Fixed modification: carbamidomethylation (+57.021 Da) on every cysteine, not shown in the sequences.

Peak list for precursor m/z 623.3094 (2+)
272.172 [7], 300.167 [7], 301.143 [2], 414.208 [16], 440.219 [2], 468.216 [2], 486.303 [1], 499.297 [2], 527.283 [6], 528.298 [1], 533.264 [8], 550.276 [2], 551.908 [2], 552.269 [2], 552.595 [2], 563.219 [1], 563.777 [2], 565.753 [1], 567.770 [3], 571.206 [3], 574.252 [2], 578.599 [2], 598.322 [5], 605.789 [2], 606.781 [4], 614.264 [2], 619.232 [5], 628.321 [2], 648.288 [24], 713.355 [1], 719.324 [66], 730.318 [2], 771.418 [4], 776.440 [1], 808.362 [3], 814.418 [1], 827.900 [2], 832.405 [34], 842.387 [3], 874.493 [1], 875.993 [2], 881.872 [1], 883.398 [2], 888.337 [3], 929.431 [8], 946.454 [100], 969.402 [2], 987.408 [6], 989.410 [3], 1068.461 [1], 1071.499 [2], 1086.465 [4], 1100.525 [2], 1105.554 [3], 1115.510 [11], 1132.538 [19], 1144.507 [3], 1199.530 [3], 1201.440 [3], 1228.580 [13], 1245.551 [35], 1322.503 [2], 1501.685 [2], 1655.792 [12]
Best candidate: IWNLADTEQR
Certainty: firm
Close rivals: none
Chemical formula: C54H84N16O18 | Matched intensity: 65% | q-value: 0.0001 | Protein: Uncharacterized protein (PDIGIT_LOCUS6694, A0A9W4UCF4) | Organism: Periconia digitata | Stretches of unproven order: T7-Q9
Matched peaks:
272.172 [7] <a2>, 300.167 [7] <b2>, 301.143 [2] <n/a>, 414.208 [16] <b3>, 440.219 [2] <n/a>, 468.216 [2] <n/a>, 486.303 [1] <n/a>, 499.297 [2] <a4>, 527.283 [6] <b4>, 528.298 [1] <n/a>, 533.264 [8] <y4>, 550.276 [2] <n/a>, 551.908 [2] <n/a>, 552.269 [2] <n/a>, 552.595 [2] <n/a>, 563.219 [1] <n/a>, 563.777 [2] <n/a>, 565.753 [1] <n/a>, 567.770 [3] <n/a>, 571.206 [3] <n/a>, 574.252 [2] <n/a>, 578.599 [2] <n/a>, 598.322 [5] <b5>, 605.789 [2] <n/a>, 606.781 [4] <n/a>, 614.264 [2] <n/a>, 619.232 [5] <n/a>, 628.321 [2] <n/a>, 648.288 [24] <y5>, 713.355 [1] <b6>, 719.324 [66] <y6>, 730.318 [2] <n/a>, 771.418 [4] <n/a>, 776.440 [1] <n/a>, 808.362 [3] <n/a>, 814.418 [1] <n/a>, 827.900 [2] <n/a>, 832.405 [34] <y7>, 842.387 [3] <n/a>, 874.493 [1] <n/a>, 875.993 [2] <n/a>, 881.872 [1] <n/a>, 883.398 [2] <n/a>, 888.337 [3] <n/a>, 929.431 [8] <y8-17>, 946.454 [100] <y8>, 969.402 [2] <n/a>, 987.408 [6] <n/a>, 989.410 [3] <n/a>, 1068.461 [1] <n/a>, 1071.499 [2] <b9>, 1086.465 [4] <n/a>, 1100.525 [2] <n/a>, 1105.554 [3] <n/a>, 1115.510 [11] <y9-17>, 1132.538 [19] <y9>, 1144.507 [3] <n/a>, 1199.530 [3] <n/a>, 1201.440 [3] <n/a>, 1228.580 [13] <n/a>, 1245.551 [35] <n/a>, 1322.503 [2] <n/a>, 1501.685 [2] <n/a>, 1655.792 [12] <n/a>

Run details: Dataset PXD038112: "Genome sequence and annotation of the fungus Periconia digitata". The sample was sourced from Periconia digitata. Enzyme used for proteolysis: trypsin. The experiment used timsTOF Pro as its mass spectrometer.